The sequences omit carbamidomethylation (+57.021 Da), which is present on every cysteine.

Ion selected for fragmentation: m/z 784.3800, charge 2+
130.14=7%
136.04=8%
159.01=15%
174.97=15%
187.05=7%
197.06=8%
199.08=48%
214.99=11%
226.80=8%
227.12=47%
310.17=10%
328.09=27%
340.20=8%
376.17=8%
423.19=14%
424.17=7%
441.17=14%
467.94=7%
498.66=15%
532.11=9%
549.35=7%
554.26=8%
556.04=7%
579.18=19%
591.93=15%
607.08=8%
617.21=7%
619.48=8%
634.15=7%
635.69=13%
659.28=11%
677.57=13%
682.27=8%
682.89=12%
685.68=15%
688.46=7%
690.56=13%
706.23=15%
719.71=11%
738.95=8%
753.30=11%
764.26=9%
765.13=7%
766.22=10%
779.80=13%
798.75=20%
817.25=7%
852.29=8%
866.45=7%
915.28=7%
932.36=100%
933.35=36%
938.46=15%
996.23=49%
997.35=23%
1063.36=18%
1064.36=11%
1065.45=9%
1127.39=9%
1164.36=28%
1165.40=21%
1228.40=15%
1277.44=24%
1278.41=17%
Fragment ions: 174.97 = y1, 996.23 = y8, 498.66 = y8(2+), 1127.39 = y9, 1228.40 = y10, 227.12 = b2, 340.20 = b3, 441.17 = b4, 423.19 = b4-H2O, 554.26 = b5-H2O, 199.08 = a2, 997.35 = y8 iso1
Sequences that fit:
#1 LILTMPETM(ox)SMER [0.55]
#2 LILTMPETMSM(ox)ER [0.40]
Neutral mass: 1566.745 Da

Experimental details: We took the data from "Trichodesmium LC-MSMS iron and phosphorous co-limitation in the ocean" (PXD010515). Species of origin: Trichodesmium erythraeum IMS101. Sample details: strain: IMS101. The protease here was trypsin. The data come from Orbitrap Fusion. Low-resolution MS/MS; allow 0.5 m/z on fragment masses.